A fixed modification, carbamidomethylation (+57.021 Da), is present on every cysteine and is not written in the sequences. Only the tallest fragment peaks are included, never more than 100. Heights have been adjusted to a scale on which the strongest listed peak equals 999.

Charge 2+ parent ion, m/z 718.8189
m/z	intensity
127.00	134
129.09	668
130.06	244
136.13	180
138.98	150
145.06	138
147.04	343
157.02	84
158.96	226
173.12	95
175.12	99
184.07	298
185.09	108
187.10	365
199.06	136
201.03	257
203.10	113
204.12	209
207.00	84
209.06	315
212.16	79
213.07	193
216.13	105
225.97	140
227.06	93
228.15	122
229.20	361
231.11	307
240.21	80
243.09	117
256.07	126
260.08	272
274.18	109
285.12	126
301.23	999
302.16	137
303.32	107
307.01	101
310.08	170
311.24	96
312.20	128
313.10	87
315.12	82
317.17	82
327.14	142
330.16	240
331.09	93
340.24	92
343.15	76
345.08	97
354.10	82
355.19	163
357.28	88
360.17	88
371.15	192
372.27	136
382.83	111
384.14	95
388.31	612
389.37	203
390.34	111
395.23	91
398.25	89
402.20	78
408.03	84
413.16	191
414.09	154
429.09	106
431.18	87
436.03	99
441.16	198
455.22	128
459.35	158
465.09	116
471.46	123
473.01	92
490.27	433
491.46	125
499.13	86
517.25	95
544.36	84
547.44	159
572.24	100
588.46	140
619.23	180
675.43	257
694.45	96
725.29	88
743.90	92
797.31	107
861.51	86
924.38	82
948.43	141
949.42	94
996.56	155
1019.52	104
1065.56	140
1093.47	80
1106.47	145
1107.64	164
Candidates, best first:
- GSGESASWSAESPGK	0.99
Elemental formula: C59H89N17O25 | Mass error: +1.2 ppm | Explained intensity: 33% | Cleavages seen: 12 of 14 | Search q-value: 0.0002 | Protein: GRB2-associated-binding protein 2 (Gab2, Q9EQH1) | Precursor neutral mass: 1435.623 Da
Marked peaks:
b2-H2O: 127.00
y1-H2O: 129.09
b2: 145.06
y1: 147.04
imm(W): 158.96
b3-H2O: 184.07
y2-NH3: 187.10
y2: 204.12
y3: 301.23
y4: 388.31
y4 M+1: 389.37
y5: 517.25
y6: 588.46
y7: 675.43
y8: 861.51
y9: 948.43
y9 M+1: 949.42
y10: 1019.52
y11: 1106.47

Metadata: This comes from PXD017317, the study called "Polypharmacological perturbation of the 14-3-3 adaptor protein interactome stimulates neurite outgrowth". organism=Rattus norvegicus. The peptides result from digestion with trypsin. The instrument was Orbitrap Fusion. Fragment m/z values are accurate only to about 0.5.